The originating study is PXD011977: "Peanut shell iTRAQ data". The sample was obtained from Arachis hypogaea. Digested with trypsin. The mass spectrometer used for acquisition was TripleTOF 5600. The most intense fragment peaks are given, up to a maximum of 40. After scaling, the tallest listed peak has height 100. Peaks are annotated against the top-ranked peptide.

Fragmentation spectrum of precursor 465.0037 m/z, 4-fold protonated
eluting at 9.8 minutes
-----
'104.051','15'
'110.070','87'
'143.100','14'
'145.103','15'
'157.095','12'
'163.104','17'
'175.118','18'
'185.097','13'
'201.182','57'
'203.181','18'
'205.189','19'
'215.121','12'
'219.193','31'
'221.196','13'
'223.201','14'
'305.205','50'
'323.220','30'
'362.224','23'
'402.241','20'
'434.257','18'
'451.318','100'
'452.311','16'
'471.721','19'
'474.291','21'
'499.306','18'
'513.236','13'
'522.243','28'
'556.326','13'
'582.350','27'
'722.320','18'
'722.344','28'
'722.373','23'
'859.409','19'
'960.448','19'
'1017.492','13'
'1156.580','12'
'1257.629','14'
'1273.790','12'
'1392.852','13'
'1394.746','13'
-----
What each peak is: {"451.318": "y1 +K[+304.2054]", "582.350": "y2 +M", "722.344": "b4", "859.409": "b5 +H", "960.448": "b6 +T", "471.721": "b6-H2O^2", "522.243": "b7-H2O^2", "1156.580": "b8-H2O", "1257.629": "b9-H2O", "104.051": "imm(M)", "110.070": "imm(H)"}
Matches: {"[+304.2054]-GMNDHTTITMK[+304.2054]": 0.99}
Mods: an iTRAQ 8-plex tag on the N-terminus and an iTRAQ 8-plex tag on K11
Formula: C64[13C]14H133N21[15N]2O24S2
Explained intensity: 39%
Measured neutral mass: 1855.986 Da